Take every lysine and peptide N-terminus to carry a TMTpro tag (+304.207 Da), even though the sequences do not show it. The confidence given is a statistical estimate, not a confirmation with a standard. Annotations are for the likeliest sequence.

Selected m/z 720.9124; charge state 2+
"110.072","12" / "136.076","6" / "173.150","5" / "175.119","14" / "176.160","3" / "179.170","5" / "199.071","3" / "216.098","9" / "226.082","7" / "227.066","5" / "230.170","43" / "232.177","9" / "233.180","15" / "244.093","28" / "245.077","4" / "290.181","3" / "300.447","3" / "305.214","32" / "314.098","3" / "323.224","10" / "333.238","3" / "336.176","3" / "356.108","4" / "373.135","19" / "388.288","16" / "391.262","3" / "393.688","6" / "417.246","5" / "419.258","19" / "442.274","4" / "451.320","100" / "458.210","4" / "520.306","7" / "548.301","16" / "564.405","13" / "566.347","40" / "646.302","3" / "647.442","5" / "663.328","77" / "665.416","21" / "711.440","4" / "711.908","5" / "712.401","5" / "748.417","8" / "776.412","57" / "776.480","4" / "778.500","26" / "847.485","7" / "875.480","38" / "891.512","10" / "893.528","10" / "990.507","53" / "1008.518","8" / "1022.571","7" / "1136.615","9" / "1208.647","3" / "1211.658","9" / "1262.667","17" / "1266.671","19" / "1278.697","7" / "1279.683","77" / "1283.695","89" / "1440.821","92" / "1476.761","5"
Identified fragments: 227.066 = internal ED-18 | 245.077 = internal ED | 305.214 = intact tag | 391.262 = a1 | 419.258 = b1 | 451.320 = y1 | 520.306 = a2 | 548.301 = b2 | 566.347 = y2 | 646.302 = b3-17 | 663.328 = b3 | 665.416 = y3 | 711.908 = precursor-18^2+ | 712.401 = precursor-17^2+ | 748.417 = a4 | 776.412 = b4 | 778.500 = y4 | 847.485 = a5 | 875.480 = b5 | 893.528 = y5 | 990.507 = b6 | 1022.571 = y6 | 1440.821 = precursor
Candidate sequences:
- NEDLVDK | confident
Modified residues: only the fixed ones
Calculated mass: 1439.8117 Da
Precursor mass error: -1.0 ppm
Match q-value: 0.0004
Protein match: Ubiquitin thioesterase otulin (OTULIN, Q96BN8)
Location: 181-187
Residues the ladder does not order: none

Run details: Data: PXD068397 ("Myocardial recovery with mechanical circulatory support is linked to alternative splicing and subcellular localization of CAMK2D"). Sample species: Homo sapiens. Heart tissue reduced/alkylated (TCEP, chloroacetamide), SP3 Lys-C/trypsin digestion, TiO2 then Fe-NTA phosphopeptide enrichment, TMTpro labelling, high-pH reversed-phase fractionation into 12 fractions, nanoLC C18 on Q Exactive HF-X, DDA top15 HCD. For digestion, trypsin was used. Acquired on Q Exactive HF-X. Fragment peaks have been charge-reduced to 1+ wherever their charge could be determined.